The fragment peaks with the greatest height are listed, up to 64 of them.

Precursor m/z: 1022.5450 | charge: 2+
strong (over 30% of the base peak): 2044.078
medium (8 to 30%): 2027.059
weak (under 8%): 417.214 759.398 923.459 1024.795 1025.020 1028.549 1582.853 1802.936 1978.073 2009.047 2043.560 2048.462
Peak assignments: 1028.549 [y9], 1582.853 [y15], 1802.936 [y17 +GY], 759.398 [b7], 2044.078 [p]
ID: QIGYPTVASVPHSIINGYK (60%) or anything else (40%)

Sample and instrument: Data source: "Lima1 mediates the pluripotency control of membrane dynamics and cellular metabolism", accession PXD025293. Source species: Mus musculus. The protease here was trypsin. The experiment used timsTOF Pro as its mass spectrometer. The software merged each recognised isotope cluster into one peak at charge 1.